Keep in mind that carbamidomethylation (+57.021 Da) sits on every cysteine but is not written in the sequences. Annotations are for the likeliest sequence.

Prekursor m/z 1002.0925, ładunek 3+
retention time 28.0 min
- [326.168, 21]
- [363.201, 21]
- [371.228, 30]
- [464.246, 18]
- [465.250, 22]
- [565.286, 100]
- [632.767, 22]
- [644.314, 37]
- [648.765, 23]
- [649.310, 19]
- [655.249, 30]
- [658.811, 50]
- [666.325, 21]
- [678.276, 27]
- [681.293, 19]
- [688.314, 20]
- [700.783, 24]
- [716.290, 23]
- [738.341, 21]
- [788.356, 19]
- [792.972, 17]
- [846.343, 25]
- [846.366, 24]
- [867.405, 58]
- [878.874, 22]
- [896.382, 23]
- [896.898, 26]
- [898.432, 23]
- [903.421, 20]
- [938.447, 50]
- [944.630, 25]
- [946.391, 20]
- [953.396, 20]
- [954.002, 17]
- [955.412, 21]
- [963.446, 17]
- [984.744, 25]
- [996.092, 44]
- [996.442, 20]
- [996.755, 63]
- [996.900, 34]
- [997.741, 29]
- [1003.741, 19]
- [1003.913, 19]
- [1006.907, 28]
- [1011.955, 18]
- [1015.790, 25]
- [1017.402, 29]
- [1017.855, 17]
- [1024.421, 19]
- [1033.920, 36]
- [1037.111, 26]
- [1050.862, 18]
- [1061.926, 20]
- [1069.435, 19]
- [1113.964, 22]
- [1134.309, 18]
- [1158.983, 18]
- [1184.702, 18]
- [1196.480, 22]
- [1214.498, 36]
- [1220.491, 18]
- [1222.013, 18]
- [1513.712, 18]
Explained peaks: {"y(3) +STR": 363.201, "y(4) +T": 464.246, "y(5) +T": 565.286, "y(8) +SQS": 867.405, "y(9) +A": 938.447, "y(21)^2": 1158.983, "b(5)": 688.314, "b(7) +PL": 898.432, "b(13)^2": 788.356, "b(15)^2 +DT": 896.382, "b(17)^2 +N[Deamidated]C": 1033.920, "b(18)^2 +A": 1069.435, "b(21)^2 +SQS": 1220.491, "y(11)-NH3": 1196.480, "y(12)-H2O^2": 648.765, "b(11)-NH3^2": 649.310, "precursor-H2O^3": 996.092, "precursor-NH3^3": 996.442, "PLD internal": 326.168}
Proposed sequence: LREECPLDTSLCTDTN[Deamidated]CASQSTTSTR - 65%
Measured neutral mass: 3003.256 Da

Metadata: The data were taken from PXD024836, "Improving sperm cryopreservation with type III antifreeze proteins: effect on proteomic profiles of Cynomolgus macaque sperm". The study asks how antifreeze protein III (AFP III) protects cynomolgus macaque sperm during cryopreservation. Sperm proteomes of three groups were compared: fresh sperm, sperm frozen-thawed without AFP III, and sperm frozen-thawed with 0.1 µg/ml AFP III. The digest was prepared with trypsin. Note that the instrument was timsTOF Pro.